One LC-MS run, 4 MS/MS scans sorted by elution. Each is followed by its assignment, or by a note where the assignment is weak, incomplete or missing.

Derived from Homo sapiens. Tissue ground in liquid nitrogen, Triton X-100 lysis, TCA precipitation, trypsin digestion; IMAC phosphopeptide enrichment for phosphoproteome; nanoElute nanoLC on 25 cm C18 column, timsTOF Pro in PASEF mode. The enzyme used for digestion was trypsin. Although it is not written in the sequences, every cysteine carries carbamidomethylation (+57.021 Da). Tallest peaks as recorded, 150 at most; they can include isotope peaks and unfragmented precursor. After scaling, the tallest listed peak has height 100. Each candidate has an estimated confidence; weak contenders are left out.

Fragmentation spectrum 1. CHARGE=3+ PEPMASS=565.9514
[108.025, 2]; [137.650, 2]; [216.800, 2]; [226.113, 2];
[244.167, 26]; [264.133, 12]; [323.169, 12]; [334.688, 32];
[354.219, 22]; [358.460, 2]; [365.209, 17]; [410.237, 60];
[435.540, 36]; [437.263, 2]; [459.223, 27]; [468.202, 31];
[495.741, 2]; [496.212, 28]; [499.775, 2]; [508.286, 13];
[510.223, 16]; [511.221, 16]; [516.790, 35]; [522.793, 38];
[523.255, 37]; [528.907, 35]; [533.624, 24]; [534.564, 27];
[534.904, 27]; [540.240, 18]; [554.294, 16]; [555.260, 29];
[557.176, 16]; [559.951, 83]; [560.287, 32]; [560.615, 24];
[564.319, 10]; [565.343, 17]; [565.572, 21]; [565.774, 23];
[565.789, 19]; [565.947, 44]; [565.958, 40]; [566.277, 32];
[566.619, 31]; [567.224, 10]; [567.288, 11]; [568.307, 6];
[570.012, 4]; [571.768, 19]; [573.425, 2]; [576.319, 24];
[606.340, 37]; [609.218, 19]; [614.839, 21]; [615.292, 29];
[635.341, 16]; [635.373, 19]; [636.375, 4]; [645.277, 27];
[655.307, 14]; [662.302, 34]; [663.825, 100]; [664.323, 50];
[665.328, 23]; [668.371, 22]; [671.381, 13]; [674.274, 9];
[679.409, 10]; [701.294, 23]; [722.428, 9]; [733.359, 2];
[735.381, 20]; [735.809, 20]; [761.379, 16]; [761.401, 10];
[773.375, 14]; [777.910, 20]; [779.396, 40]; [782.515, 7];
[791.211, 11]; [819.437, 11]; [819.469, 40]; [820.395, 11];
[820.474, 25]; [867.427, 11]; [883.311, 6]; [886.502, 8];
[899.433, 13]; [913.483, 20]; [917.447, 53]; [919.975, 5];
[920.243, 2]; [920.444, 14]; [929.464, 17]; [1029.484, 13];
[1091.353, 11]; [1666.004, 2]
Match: GSPKPSPQPSPKPS[Phospho]PK (secure)
Chemical formula: C72H119N20O25P; Calculated monoisotopic mass: 1694.8393 Da; Bond coverage: 8 of 15; Organism: Homo sapiens; Precursor neutral mass: 1694.832 Da
Fragment ions: 244.167 y2+, 323.169 PQP internal, 410.237 y4-H3PO4+, 459.223 y8++, 522.793 y10-H3PO4++, 523.255 y9++, 554.294 b6+, 559.951 parent-H2O+++, 560.287 parent-H2O+++ isotope, 614.839 y12-H3PO4++, 615.292 y11++, 635.373 y6-H3PO4+, 636.375 y6-H3PO4+ isotope, 655.307 y12-NH3++, 663.825 y12++, 664.323 y12++ isotope, 722.428 y7-H3PO4+, 733.359 y6+, 761.401 b8-H2O+, 779.396 b8+, 819.469 y8-H3PO4+, 820.395 y7+, 820.474 y8-H3PO4+ isotope, 899.433 y8-H2O+, 917.447 y8+

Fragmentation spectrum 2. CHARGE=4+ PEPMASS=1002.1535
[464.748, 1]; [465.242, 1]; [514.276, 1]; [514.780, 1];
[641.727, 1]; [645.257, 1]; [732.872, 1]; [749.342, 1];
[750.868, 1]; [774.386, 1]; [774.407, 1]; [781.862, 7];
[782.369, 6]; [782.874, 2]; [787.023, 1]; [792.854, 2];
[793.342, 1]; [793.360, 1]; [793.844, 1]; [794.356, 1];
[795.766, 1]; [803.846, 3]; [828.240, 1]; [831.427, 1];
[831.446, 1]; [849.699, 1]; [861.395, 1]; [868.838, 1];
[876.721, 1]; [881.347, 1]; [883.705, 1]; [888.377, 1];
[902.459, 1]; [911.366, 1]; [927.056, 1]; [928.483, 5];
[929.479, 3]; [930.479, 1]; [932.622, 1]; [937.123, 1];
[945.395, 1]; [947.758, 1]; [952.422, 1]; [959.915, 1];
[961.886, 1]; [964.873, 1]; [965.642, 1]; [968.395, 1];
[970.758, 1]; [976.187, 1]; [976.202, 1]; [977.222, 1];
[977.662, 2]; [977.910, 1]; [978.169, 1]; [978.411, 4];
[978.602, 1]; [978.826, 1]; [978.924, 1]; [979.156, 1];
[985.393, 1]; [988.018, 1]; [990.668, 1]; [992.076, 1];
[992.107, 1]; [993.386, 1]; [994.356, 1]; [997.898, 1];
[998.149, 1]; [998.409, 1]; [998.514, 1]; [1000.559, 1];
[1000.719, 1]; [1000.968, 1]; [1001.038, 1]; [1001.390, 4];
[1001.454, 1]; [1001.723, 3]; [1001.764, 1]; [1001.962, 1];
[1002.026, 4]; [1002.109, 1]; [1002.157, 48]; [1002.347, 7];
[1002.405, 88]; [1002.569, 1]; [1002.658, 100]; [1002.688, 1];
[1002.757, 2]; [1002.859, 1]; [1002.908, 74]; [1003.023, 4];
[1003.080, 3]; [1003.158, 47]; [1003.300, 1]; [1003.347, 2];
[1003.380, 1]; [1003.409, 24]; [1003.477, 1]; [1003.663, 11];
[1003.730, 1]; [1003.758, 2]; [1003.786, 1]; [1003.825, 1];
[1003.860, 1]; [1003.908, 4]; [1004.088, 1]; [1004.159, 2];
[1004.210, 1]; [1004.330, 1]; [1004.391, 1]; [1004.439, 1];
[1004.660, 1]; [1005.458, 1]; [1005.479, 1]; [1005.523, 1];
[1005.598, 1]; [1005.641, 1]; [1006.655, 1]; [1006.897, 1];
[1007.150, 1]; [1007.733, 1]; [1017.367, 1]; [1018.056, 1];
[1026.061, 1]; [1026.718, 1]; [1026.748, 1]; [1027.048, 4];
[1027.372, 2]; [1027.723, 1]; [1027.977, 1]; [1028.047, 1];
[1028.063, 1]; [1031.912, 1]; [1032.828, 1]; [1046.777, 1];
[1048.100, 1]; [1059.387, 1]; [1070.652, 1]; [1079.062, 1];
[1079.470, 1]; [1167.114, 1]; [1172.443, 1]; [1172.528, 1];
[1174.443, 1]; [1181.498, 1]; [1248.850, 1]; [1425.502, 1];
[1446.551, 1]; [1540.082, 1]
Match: YVTKPNS[Phospho]DDEDDGDEKEDDEEDKDDVPGPSTGGSLR (outside chance); Y[Phospho]VTKPNSDDEDDGDEKEDDEEDKDDVPGPSTGGSLR (outside chance); YVT[Phospho]KPNSDDEDDGDEKEDDEEDKDDVPGPSTGGSLR (outside chance)
Precursor neutral mass: 4004.585 Da
Fragment ions (best match): 464.748 y10++, 514.276 y11++, 514.780 y11++ isotope, 749.342 y21+++, 750.868 y15++, 774.407 y8+, 831.427 y9+, 849.699 y24+++, 911.366 y33++++, 928.483 y10+, 929.479 y10+ isotope, 930.479 y10+ 2nd isotope, 968.395 b8-NH3+, 977.662 parent-H3PO4++++, 977.910 parent-H3PO4++++ isotope, 978.169 parent-H3PO4++++ 2nd isotope, 985.393 b8+, 997.898 parent-NH3++++, 998.149 parent-NH3++++ isotope, 1002.157 parent++++, 1002.405 parent++++ isotope, 1002.658 parent++++ 2nd isotope, 1007.733 y28+++, 1026.718 b26+++

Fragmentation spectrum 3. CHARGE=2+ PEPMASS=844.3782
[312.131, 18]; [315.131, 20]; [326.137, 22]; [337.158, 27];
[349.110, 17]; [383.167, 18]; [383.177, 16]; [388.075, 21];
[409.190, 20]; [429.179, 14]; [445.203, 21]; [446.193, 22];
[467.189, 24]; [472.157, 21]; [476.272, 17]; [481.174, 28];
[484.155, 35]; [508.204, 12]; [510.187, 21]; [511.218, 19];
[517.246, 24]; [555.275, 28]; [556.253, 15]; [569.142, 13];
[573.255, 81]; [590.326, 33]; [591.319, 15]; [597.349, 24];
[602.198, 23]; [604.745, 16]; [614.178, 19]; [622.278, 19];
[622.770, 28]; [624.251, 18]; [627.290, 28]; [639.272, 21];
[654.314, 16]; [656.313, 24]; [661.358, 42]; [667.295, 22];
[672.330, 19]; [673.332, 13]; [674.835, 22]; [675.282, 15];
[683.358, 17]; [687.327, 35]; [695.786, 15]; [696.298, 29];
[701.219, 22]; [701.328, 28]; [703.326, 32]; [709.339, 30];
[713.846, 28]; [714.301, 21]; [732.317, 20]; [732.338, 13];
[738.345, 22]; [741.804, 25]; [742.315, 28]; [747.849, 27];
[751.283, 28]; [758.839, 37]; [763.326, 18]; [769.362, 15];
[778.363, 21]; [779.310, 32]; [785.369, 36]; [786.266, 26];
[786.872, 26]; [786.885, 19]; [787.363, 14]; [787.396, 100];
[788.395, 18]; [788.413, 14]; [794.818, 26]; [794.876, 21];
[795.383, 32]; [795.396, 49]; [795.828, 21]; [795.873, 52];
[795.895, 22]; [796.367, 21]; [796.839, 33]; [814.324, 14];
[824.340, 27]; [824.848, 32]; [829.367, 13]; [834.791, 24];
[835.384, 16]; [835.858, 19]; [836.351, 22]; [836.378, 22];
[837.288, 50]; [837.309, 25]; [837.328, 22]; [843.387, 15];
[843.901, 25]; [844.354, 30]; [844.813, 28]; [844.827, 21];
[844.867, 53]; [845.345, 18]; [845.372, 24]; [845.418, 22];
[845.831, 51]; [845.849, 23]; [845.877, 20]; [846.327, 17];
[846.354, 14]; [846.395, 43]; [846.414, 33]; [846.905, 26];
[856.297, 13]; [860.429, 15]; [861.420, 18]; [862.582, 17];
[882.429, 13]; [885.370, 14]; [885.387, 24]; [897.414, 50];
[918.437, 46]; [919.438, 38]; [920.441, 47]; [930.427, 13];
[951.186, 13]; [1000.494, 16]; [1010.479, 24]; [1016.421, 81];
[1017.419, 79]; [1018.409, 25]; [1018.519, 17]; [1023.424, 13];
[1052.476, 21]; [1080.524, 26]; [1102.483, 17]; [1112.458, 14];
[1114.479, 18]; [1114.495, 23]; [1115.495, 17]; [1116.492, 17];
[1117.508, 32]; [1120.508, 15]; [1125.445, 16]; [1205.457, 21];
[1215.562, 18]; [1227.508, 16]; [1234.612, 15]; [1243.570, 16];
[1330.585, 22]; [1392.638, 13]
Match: ATANSQVMGS[Phospho]ANSTLR (secure)
Chemical formula: C63H111N22O28PS; Calculated monoisotopic mass: 1686.7396 Da; Bond coverage: 7 of 15; Organism: Homo sapiens; Precursor neutral mass: 1686.742 Da
Fragment ions: 445.203 b5+, 573.255 b6+, 590.326 y5+, 622.278 y11++, 654.314 b7-H2O+, 661.358 y6+, 672.330 b7+, 673.332 b7+ isotope, 709.339 y14-H3PO4++, 714.301 y13-NH3++, 785.369 b8-H2O+, 787.396 y8-H3PO4+, 788.395 y8-H3PO4+ isotope, 795.383 parent-H3PO4++, 835.858 parent-NH3++, 885.387 y8+, 918.437 y9-H3PO4+, 919.438 y9-H3PO4+ isotope, 1016.421 y9+, 1017.419 y9+ isotope, 1114.495 b12-H3PO4+, 1115.495 b12-H3PO4+ isotope, 1116.492 b12-H3PO4+ 2nd isotope, 1330.585 y12+

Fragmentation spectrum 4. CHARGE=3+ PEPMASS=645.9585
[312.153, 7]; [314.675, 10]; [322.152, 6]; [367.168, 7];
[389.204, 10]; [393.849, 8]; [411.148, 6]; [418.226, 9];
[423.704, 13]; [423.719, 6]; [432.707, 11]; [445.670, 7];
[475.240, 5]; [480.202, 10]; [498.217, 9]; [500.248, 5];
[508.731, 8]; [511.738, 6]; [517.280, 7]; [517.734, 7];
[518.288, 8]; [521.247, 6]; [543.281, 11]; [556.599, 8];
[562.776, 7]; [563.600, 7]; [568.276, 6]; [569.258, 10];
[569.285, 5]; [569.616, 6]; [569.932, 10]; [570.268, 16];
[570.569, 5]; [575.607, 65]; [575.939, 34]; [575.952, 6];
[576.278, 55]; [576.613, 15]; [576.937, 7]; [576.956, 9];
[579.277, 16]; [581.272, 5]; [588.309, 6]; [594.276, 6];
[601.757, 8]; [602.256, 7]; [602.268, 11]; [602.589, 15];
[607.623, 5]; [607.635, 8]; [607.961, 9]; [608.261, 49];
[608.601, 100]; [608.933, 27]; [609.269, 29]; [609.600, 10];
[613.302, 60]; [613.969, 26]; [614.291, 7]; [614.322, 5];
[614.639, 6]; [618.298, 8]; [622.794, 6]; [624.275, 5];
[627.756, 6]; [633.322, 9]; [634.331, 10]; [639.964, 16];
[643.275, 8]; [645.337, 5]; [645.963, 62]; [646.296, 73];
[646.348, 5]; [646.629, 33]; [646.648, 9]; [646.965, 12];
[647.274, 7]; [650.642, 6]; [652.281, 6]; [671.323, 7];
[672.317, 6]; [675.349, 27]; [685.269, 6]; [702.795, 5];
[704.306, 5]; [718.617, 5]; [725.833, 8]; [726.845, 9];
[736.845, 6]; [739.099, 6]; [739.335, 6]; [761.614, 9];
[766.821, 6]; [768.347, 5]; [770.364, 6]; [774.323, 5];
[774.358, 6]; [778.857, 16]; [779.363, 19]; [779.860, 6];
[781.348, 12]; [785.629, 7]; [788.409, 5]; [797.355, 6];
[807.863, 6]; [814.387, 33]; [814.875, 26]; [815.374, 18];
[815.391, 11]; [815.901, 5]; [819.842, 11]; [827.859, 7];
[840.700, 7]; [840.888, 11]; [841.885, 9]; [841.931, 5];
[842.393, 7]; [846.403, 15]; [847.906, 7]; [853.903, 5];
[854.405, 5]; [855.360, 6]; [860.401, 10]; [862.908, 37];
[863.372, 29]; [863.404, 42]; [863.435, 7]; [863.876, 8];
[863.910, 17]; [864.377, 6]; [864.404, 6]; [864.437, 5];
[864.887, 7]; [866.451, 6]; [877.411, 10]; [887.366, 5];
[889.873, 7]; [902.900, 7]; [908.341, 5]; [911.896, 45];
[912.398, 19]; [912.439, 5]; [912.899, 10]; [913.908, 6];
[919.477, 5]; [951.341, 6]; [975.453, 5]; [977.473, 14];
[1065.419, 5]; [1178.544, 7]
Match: IPASQHTQNWS[Phospho]ATWTK (uncertain); IPASQHTQNWSAT[Phospho]WTK (outside chance); IPASQHTQNWSATWT[Phospho]K (outside chance)
Organism: Homo sapiens; Precursor neutral mass: 1934.854 Da
Fragment ions (best match): 423.704 b8-NH3++, 480.202 y7++, 517.280 y4-H2O+, 521.247 PASQH internal, 588.309 y5-H2O+, 613.302 parent-H3PO4+++, 634.331 b6+, 639.964 parent-H2O+++, 643.275 y10-NH3++, 645.963 parent+++, 646.296 parent+++ isotope, 646.629 parent+++ 2nd isotope, 646.965 parent+++ 3rd isotope, 671.323 y11-H3PO4++, 675.349 y6-H3PO4+, 778.857 y13-H3PO4++, 779.363 y13-H3PO4++ isotope, 779.860 y13-H3PO4++ 2nd isotope, 814.387 y14-H3PO4++, 827.859 y13++, 846.403 b8-NH3+, 862.908 y15-H3PO4++, 863.372 y14++, 863.404 y15-H3PO4++ isotope, 863.435 b8+, 863.876 y14++ isotope, 863.910 y15-H3PO4++ 2nd isotope, 864.377 y14++ 2nd isotope, 864.404 y15-H3PO4++ 3rd isotope, 902.900 y15-H2O++, 911.896 y15++, 912.398 y15++ isotope, 912.899 y15++ 2nd isotope, 975.453 y8-H3PO4+, 977.473 b9+